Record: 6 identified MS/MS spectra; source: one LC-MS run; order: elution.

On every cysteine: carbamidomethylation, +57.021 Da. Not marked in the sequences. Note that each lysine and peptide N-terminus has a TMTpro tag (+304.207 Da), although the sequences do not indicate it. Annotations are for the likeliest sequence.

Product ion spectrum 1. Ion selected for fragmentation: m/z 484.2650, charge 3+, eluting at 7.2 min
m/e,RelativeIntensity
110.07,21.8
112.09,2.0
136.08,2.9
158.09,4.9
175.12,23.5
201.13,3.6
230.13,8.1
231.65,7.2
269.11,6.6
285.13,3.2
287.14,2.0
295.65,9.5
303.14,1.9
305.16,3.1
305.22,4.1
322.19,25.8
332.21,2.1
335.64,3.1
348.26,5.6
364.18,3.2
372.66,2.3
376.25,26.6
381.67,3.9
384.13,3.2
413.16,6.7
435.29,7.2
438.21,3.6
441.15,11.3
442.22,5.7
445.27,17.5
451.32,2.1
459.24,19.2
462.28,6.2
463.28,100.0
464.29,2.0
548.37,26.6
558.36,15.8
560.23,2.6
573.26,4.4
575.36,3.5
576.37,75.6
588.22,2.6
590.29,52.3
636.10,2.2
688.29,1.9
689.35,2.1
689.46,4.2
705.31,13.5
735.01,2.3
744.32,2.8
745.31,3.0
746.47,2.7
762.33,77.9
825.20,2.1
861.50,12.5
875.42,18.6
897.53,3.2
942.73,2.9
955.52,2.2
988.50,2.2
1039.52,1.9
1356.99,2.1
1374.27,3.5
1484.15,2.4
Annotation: {"175.12": "y1 +R", "322.19": "y2 +F", "459.24": "y3 +H", "230.13": "y3++", "590.29": "y4 +M", "295.65": "y4++", "705.31": "y5 +D", "762.33": "y6 +G", "381.67": "y6++", "875.42": "y7 +L", "438.21": "y7++", "988.50": "y8 +L", "376.25": "b1 +A", "463.28": "b2 +S", "576.37": "b3 +L", "689.46": "b4 +L", "746.47": "b5 +G", "861.50": "b6 +D", "158.09": "y1-NH3", "305.16": "y2-NH3", "442.22": "y3-NH3", "573.26": "y4-NH3", "287.14": "y4-NH3++", "688.29": "y5-NH3", "744.32": "y6-H2O", "745.31": "y6-NH3", "372.66": "y6-H2O++", "445.27": "b2-H2O", "558.36": "b3-H2O", "348.26": "a1", "435.29": "a2", "548.37": "a3", "269.11": "internal MH", "285.13": "internal HF", "384.13": "internal DMH", "441.15": "internal GDMH", "110.07": "imm(H)", "112.09": "imm(R-NH3)", "305.22": "whole tag"}
Peptide candidates:
* ASLLGDMHFR - 0.99
Molecular formula: C58[13C]7H104N16[15N]2O17S
Cleavages seen: 9 of 9
Source protein: RNA-binding protein FXR2 (FXR2, P51116)
Position in protein: 191-200

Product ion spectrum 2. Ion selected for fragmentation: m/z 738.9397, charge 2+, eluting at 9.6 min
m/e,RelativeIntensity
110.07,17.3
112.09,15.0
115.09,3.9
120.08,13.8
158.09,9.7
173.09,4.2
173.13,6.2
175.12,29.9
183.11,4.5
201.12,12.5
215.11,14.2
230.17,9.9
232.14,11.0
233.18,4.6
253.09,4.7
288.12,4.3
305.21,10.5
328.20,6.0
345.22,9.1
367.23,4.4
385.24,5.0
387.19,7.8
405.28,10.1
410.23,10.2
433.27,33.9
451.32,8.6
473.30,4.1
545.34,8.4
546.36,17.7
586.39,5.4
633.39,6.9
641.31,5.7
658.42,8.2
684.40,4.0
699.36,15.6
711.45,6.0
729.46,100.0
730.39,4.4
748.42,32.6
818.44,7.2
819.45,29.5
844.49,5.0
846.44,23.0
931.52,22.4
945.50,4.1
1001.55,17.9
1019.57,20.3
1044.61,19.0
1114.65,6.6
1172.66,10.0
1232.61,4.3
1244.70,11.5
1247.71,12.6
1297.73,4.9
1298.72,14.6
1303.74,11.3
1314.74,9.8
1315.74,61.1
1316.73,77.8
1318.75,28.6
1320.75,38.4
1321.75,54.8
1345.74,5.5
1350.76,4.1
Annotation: {"175.12": "y1 +R", "232.14": "y2 +G", "345.22": "y3 +I", "545.34": "y5 +SI", "658.42": "y6 +I", "729.46": "y7 +A", "844.49": "y8 +D", "931.52": "y9 +S", "1044.61": "y10 +L", "433.27": "b1 +Q", "546.36": "b2 +L", "633.39": "b3 +S", "748.42": "b4 +D", "819.45": "b5 +A", "1019.57": "b7 +IS", "158.09": "y1-NH3", "215.11": "y2-NH3", "328.20": "y3-NH3", "711.45": "y7-H2O", "1001.55": "b7-H2O", "1114.65": "b8-H2O", "405.28": "a1", "173.13": "internal LS-CO", "183.11": "internal LS-H2O", "201.12": "internal LS", "385.24": "internal AISI", "387.19": "internal LSDA", "112.09": "imm(R-NH3)", "305.21": "whole tag"}
Peptide candidates:
* QLSDAISIIGR - 0.99
Molecular formula: C58[13C]7H114N16[15N]2O20
Cleavages seen: 10 of 10
Source protein: Exportin-2 (CSE1L, P55060)
Position in protein: 110-120

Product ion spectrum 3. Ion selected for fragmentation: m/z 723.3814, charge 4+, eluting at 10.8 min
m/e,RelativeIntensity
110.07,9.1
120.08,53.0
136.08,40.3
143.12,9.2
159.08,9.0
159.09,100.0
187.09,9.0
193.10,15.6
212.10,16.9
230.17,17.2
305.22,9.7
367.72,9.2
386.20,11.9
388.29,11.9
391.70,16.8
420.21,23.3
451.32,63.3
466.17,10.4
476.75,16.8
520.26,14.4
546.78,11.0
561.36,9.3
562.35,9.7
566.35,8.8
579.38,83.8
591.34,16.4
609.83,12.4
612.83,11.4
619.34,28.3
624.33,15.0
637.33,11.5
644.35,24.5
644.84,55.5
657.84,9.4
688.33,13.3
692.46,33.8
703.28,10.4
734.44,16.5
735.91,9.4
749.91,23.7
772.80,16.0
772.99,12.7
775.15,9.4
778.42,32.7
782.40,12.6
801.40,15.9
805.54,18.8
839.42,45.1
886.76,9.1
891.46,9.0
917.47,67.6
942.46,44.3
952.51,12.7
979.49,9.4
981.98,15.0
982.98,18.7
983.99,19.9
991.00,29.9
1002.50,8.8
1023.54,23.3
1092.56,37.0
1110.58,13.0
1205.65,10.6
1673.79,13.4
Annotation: {"451.32": "y1 +K", "579.38": "y2 +Q", "692.46": "y3 +I", "805.54": "y4 +L", "619.34": "b3 +QGE", "782.40": "b4 +Y", "839.42": "b5 +G", "952.51": "b6 +L", "1023.54": "b7 +A", "1110.58": "b8 +S", "561.36": "y2-H2O", "562.35": "y2-NH3", "1092.56": "b8-H2O", "1205.65": "b9-H2O", "591.34": "a3", "136.08": "imm(Y)", "305.22": "whole tag"}
Peptide candidates:
* QGEYGLASICNGGGGASAMLIQK - 0.90
Molecular formula: C111[13C]14H206N30[15N]4O39S2
Cleavages seen: 10 of 22
Source protein: Acetyl-CoA acetyltransferase, mitochondrial (ACAT1, P24752)
Position in protein: 404-426

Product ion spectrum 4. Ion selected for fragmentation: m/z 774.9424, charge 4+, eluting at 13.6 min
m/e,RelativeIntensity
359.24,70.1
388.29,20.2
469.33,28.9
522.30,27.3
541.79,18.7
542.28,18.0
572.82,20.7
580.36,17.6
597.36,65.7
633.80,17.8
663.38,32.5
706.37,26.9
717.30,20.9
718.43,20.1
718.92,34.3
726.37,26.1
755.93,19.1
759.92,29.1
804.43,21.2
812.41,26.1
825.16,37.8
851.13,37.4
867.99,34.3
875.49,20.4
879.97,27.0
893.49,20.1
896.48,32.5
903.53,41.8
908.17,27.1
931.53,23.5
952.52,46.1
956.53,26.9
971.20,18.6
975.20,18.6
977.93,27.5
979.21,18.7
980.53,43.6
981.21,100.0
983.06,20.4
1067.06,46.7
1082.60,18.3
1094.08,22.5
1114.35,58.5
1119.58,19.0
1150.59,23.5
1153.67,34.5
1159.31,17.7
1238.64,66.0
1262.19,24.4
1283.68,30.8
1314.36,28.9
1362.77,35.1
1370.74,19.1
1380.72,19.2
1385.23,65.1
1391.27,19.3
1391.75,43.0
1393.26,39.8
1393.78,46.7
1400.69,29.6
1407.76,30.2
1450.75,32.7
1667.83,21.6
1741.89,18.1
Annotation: {"359.24": "y3 +LAR", "1362.77": "y9", "952.52": "y14++", "1067.06": "y16++ +ND", "893.49": "y18+++ +KL", "597.36": "b5++", "718.43": "b7++ +LE", "867.99": "b10++ +DAL", "718.92": "b7++ isotope"}
Peptide candidates:
* NKLNDLEDALQQAKEDLAR - 0.90
Molecular formula: C115[13C]21H229N31[15N]6O43
Cleavages seen: 6 of 18
Source protein: Keratin, type II cytoskeletal 1 (KRT1, P04264)
Position in protein: 442-460

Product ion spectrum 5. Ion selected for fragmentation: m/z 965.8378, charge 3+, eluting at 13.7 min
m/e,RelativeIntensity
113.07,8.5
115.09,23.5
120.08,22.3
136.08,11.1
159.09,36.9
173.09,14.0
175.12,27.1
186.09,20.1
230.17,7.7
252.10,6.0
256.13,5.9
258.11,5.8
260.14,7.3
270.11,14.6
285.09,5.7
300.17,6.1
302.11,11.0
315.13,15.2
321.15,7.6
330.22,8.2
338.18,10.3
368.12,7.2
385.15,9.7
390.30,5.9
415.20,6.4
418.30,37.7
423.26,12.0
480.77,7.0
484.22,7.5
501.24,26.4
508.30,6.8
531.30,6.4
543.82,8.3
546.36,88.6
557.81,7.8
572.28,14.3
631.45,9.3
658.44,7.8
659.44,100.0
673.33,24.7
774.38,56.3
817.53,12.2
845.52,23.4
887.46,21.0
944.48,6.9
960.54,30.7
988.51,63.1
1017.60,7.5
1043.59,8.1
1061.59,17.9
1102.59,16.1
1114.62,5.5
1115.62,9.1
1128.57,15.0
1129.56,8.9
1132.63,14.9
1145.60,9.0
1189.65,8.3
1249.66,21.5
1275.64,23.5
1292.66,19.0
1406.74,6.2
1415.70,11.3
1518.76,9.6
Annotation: {"175.12": "y1 +R", "338.18": "y2 +Y", "501.24": "y3 +Y", "418.30": "b1 +L", "546.36": "b2 +Q", "659.44": "b3 +I", "845.52": "b4 +W", "960.54": "b5 +D", "1061.59": "b6 +T", "1132.63": "b7 +A", "1189.65": "b8 +G", "321.15": "y2-NH3", "484.22": "y3-NH3", "1128.57": "y9-H2O", "1129.56": "y9-NH3", "1275.64": "y10-H2O", "1114.62": "b7-H2O", "1102.59": "b16-NH3++", "390.30": "a1", "631.45": "a3", "817.53": "a4", "173.09": "internal TA", "186.09": "internal GQ", "258.11": "internal QE", "300.17": "internal IW", "302.11": "internal WD", "315.13": "internal GQE", "415.20": "internal IWD", "120.08": "imm(F)", "136.08": "imm(Y)", "159.09": "imm(W)"}
Peptide candidates:
* LQIWDTAGQERFRTITSSYYR - 0.99
Molecular formula: C124[13C]7H200N34[15N]2O38
Cleavages seen: 11 of 20

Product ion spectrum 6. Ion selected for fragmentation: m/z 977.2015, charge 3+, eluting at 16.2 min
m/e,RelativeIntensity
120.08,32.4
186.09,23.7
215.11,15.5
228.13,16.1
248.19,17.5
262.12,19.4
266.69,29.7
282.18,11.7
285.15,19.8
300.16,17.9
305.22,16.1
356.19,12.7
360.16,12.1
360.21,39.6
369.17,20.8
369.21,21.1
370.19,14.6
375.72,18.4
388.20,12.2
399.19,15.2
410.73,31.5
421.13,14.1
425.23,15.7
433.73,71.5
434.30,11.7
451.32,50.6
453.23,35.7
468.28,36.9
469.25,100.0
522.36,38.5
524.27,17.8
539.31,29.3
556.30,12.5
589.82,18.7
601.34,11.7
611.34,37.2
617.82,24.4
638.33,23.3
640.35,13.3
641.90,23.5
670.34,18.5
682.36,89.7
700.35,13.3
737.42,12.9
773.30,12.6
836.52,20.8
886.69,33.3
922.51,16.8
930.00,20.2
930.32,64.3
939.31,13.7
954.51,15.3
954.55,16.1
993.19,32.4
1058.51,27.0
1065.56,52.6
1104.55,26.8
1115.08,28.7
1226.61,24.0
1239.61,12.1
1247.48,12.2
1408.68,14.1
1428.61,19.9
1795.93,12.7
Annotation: {"451.32": "y1 +K", "522.36": "y2 +A", "468.28": "b1 +Y", "539.31": "b2 +A", "737.42": "b4 +PT", "1065.56": "b7 +EAQ", "434.30": "y1-NH3", "305.22": "whole tag"}
Peptide candidates:
* YAPTEAQLNAVDALIDSMSLAK - 0.90
Molecular formula: C117[13C]14H215N27[15N]4O41S
Cleavages seen: 6 of 21
Source protein: X-ray repair cross-complementing protein 5 (XRCC5, P13010)
Position in protein: 444-465

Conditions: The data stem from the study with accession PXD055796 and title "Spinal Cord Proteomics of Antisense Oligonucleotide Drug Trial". Organism(s): Homo sapiens. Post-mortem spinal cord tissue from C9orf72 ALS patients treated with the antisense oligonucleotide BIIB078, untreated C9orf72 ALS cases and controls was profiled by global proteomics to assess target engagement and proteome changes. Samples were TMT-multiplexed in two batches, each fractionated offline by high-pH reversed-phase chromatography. Sample details: run type: fraction series; material: spinal cord tissue; extract: high-pH reversed-phase peptide fraction; fraction: 05. Digestion: trypsin. These are HCD spectra acquired on Orbitrap Astral.